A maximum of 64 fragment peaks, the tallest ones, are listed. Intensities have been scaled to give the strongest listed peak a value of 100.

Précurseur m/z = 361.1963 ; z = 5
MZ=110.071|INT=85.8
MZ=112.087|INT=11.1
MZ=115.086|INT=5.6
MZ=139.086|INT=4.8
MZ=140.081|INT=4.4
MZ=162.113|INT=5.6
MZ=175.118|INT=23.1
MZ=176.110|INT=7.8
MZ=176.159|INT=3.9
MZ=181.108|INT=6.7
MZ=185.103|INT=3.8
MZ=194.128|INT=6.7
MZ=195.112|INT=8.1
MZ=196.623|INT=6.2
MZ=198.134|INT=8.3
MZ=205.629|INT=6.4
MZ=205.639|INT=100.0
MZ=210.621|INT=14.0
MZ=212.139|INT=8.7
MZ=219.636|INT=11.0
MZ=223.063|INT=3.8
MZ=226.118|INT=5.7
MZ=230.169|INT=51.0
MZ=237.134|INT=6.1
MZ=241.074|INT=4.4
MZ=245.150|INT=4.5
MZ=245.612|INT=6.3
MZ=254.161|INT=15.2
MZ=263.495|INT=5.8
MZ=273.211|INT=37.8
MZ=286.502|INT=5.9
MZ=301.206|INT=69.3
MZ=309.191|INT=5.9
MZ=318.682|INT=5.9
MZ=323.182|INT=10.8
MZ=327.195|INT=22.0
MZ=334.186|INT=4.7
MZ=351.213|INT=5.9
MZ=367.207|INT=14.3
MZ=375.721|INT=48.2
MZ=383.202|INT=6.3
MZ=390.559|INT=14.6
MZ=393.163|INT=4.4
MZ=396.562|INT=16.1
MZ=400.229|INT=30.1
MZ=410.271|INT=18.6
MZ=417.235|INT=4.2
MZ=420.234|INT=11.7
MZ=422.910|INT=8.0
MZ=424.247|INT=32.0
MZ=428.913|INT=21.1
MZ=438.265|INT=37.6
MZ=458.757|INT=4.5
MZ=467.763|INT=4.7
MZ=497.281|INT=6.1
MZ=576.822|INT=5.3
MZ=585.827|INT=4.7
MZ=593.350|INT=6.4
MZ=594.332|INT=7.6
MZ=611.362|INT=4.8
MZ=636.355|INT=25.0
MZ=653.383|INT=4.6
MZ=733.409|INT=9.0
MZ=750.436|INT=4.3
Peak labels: 175.118 [y1] | 400.229 [y3] | 653.383 [y5] | 327.195 [y5^2+] | 750.436 [y6] | 375.721 [y6^2+] | 424.247 [y7^2+] | 301.206 [b1] | 438.265 [b2] | 219.636 [b2^2+] | 263.495 [b5^3+] | 383.202 [y3-17] | 636.355 [y5-17] | 318.682 [y5-17^2+] | 733.409 [y6-17] | 367.207 [y6-17^2+] | 458.757 [y8-98^2+] | 273.211 [a1] | 410.271 [a2] | 195.112 [int(PP)] | 226.118 [int(PQ)] | 254.161 [int(PR)] | 351.213 [int(PPR)] | 110.071 [H immonium] | 112.087 [R-17 immonium] | 230.169 [cleaved tag]
Leading candidate: [+229.1629]-AHPPRS[+79.9663]PPPRPQR
Confidence in the match: very strong, 99%
Other candidates: none
PTMs: a TMT 6/10/11-plex tag on the N-terminus and phosphorylation on S6; Formula: C73[13C]4H126N26[15N]O21P; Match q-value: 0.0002; Organism: Homo sapiens; Stretches of unproven order: P3-R5, P9-R10, P11-Q12

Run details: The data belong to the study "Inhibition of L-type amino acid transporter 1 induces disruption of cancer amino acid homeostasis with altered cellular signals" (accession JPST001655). This sample is of Homo sapiens origin. Digestion was done with trypsin. The experiment used Q Exactive as its mass spectrometer.